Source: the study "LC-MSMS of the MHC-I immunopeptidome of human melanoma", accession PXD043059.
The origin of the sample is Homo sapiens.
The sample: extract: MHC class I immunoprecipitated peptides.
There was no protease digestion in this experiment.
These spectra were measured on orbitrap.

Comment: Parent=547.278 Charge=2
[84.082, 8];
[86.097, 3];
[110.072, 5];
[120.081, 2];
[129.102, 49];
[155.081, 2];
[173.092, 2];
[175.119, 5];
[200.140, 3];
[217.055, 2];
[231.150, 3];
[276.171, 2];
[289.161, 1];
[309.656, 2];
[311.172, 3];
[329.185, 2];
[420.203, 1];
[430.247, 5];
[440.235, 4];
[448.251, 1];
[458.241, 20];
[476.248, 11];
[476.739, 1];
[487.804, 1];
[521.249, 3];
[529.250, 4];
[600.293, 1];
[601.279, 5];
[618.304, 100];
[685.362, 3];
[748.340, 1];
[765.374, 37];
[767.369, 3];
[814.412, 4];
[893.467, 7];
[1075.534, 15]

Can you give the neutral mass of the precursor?
Neutral mass = 2 × (m/z − 1.00728) = 1092.541 Da.

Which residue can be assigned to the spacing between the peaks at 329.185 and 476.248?
Observed 147.063, residue mass 147.068, matched to phenylalanine (F).

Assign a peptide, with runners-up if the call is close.
EAKFPTMNR [0.99]

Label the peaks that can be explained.
618.304 (y5) | 765.374 (y6) | 458.241 (b4-H2O) | 476.248 (b4) | 84.082 (immonium K-NH3) | 893.467 (y7) | 601.279 (y5-NH3) | 175.119 (y1) | 200.140 (int. AK) | 521.249 (y4) | 311.172 (b3-H2O) | 173.092 (a2) | 120.081 (immonium F) | 309.656 (y5^2) | 329.185 (b3) | 276.171 (int. KF) | 600.293 (y5-H2O) | 748.340 (y6-NH3) | 420.203 (y3) | 289.161 (y2)

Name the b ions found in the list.
b3 and b4.

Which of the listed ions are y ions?
y1, y2, y3, y4, y5, y6 and y7.

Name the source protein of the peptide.
Protein kinase C delta type (PRKCD, Q05655), residues 136 to 144.

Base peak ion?
m/z 618.304 is identified as y5, representing the last 5 residues (PTMNR), charge 1+.